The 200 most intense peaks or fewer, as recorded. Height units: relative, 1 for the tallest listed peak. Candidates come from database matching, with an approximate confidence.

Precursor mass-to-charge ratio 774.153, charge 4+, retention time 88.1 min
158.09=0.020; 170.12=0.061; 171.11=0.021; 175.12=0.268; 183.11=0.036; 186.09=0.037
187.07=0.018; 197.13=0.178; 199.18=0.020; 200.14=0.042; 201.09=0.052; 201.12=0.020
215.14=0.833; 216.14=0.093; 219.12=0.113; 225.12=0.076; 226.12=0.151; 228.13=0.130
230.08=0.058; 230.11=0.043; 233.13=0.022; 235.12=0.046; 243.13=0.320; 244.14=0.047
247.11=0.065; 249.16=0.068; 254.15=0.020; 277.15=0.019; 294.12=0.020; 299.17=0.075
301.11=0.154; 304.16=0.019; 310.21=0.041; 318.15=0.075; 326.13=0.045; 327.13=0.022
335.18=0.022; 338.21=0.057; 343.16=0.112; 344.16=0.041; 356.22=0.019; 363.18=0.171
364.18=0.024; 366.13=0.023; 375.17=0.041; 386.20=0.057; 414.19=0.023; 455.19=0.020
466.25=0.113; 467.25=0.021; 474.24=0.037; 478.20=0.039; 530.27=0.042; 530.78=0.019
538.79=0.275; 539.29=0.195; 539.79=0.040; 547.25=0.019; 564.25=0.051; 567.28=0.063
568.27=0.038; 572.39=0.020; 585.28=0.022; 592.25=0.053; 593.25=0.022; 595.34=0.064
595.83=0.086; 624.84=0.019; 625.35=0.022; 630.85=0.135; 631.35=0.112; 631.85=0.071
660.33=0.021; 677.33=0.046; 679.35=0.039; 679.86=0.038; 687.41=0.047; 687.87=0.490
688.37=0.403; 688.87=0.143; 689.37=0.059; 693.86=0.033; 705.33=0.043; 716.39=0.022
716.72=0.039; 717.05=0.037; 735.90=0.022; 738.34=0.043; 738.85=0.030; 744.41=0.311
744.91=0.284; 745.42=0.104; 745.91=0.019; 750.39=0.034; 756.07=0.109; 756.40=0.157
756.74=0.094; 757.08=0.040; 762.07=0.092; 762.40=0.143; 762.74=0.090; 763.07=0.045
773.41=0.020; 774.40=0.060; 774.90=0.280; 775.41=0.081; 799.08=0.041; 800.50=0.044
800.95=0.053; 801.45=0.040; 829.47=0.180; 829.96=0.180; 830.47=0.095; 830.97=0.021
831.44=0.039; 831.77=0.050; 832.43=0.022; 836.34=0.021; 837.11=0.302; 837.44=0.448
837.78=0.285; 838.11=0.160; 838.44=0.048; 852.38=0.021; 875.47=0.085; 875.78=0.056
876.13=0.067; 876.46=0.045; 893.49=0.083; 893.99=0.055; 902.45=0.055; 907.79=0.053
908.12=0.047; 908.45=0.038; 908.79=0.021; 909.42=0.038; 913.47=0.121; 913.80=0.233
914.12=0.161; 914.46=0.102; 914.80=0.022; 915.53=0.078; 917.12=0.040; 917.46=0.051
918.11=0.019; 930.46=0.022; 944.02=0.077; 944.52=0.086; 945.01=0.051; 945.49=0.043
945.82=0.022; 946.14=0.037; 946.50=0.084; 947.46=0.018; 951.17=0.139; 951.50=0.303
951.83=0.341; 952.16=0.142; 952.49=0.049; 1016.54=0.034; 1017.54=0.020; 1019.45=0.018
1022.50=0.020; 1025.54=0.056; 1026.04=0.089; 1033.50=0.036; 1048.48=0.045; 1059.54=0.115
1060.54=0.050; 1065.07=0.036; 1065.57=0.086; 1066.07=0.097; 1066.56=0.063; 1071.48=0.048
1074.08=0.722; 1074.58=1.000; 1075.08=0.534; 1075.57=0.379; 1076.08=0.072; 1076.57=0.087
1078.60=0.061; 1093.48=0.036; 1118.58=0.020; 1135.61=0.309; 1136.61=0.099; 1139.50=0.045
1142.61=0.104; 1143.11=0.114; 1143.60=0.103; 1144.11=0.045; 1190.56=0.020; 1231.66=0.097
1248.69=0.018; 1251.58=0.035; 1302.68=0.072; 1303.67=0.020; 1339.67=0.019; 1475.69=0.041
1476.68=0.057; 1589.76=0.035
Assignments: y1 +R at 175.12, y4 +PGH at 466.25, y9(2+) at 538.79, y10(2+) +L at 595.34, y11(2+) +A at 630.85, y12(2+) +N at 687.87, y13(2+) +I at 744.41, y14(2+) +L at 800.95, y15(2+) +G at 829.47, y16(2+) +Q at 893.49, y17(2+) +T at 944.02, y18(2+) +Y at 1025.54, y19(2+) +P at 1074.08, y19(3+) at 716.39, y20(2+) +H at 1142.61, y20(3+) at 762.07, y22(3+) +PQ at 837.11, y24(3+) +ND at 913.47, y25(3+) +I at 951.17, b2 +EI at 243.13, b3 +I at 356.22, b5 +ND at 585.28, b8 +PQH at 947.46, b8(2+) at 474.24, y1-17 at 158.09, y9-17 at 1059.54, y9-17(2+) at 530.27, y12-17(2+) at 679.35, y13-17(2+) at 735.90, y18-18(2+) at 1016.54, y19-18(2+) at 1065.07, y19-17(2+) at 1065.57, b2-18 at 225.12, b3-18 at 338.21, b5-18 at 567.28, b10-17 at 1190.56, b13-18 at 1475.69, b13-17 at 1476.68, b13-18(2+) at 738.34, b14-17 at 1589.76, a2 at 215.14, internal GL at 171.11, internal QG at 186.09, internal IN-28 at 200.14, internal PQ at 226.12, internal IN at 228.13, internal ND at 230.08, internal TQ at 230.11, internal HP at 235.12, internal QGL at 299.17, internal NDP at 327.13, internal IND at 343.16, internal PQH at 363.18, internal NDPQ at 455.19, internal DPQH at 478.20, internal PYTQG at 547.25, internal PYTQGL at 660.33, a2 M+1 at 216.14, b2 M+1 at 244.14, internal PQH M+1 at 364.18, y4 M+1 at 467.25, y9-17(2+) M+1 at 530.78, y9(2+) M+1 at 539.29, y9(2+) M+2 at 539.79, b5-18 M+1 at 568.27, y11(2+) M+1 at 631.35, y11(2+) M+2 at 631.85, y12-17(2+) M+1 at 679.86, y12(2+) M+1 at 688.37, y12(2+) M+2 at 688.87, y12(2+) M+3 at 689.37, y19(3+) M+1 at 716.72, y19(3+) M+2 at 717.05, b13-18(2+) M+1 at 738.85, y13(2+) M+1 at 744.91, y13(2+) M+2 at 745.42, y13(2+) M+3 at 745.91, y20(3+) M+1 at 762.40, y20(3+) M+2 at 762.74, y20(3+) M+3 at 763.07, y14(2+) M+1 at 801.45, y15(2+) M+1 at 829.96, y15(2+) M+2 at 830.47, y15(2+) M+3 at 830.97, y22(3+) M+1 at 837.44, y22(3+) M+2 at 837.78, y22(3+) M+3 at 838.11, y16(2+) M+1 at 893.99, y24(3+) M+1 at 913.80, y17(2+) M+1 at 944.52, y17(2+) M+2 at 945.01, y25(3+) M+1 at 951.50, y25(3+) M+2 at 951.83, y25(3+) M+3 at 952.16, y18(2+) M+1 at 1026.04, y9-17 M+1 at 1060.54, y19-17(2+) M+1 at 1066.07, y19(2+) M+1 at 1074.58, y19(2+) M+2 at 1075.08, y19(2+) M+3 at 1075.57, y20(2+) M+1 at 1143.11, y20(2+) M+2 at 1143.60, y20(2+) M+3 at 1144.11
Top hit: EIINDPQHPYTQGLINALPQQTRPGHR
Conf.: 0.99
Modifications: none; Theoretical neutral mass: 3092.5904 Da; Explained intensity: 72%; Cleavages seen: 17 of 26; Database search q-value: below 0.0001; From protein: Oligopeptide/dipeptide ABC transporter, ATP-binding protein (SPO3777, Q5LLY8); Observed mass: 3092.583 Da

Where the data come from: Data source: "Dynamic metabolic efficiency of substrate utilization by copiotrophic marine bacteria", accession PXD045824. Species in the dataset: Alteromonas macleodii and Ruegeria pomeroyi DSS-3. The peptides result from digestion with trypsin. Instrument | Orbitrap Fusion.